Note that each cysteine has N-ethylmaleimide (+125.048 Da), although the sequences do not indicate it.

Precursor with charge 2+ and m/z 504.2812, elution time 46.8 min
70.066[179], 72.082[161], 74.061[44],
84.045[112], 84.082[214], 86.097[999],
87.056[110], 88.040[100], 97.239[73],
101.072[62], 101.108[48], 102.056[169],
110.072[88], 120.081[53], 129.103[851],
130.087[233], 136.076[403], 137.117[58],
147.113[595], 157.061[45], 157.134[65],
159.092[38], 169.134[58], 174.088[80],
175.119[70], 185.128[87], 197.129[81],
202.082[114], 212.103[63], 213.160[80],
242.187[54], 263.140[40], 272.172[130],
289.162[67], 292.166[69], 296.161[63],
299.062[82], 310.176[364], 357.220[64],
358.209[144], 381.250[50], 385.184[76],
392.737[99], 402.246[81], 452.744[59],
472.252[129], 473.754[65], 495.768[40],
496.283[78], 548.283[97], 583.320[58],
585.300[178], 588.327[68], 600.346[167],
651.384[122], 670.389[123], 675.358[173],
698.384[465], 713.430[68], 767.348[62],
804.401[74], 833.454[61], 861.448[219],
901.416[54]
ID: (+42.01)-RADSLIYK
Reliability: 0.60
Annotation:
- 86.10: L/I immonium
- 129.10: y1-H2O
- 147.11: y1
- 698.38: b6
- 136.08: Y immonium
- 310.18: y2
- 130.09: y1-NH3
- 861.45: b7
- 84.08: K-NH3 immonium
- 585.30: b5
- 670.39: a6
- 88.04: D immonium
- 385.18: b3
- 292.17: y2-H2O
- 833.45: a7
- 101.11: K immonium
- 495.77: precursor-NH3^2

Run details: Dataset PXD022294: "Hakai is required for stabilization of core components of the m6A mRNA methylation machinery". Sample organism: Drosophila melanogaster. The study asks how the E3 ubiquitin ligase Hakai contributes to the m6A mRNA methyltransferase complex in Drosophila S2R+ cells. Proteome analyses compared Hakai-depleted cells with lacZ dsRNA control cells using SILAC forward and reverse label swaps, and label-free proteomes were acquired for control knockdowns. Experimental condition: strain: S2R+; material: cells; silac mix: Hakai knockdown (heavy) vs lacZ control knockdown (light), forward. Digestion was done with trypsin. Precursors were fragmented using HCD; instrument: Q Exactive Plus.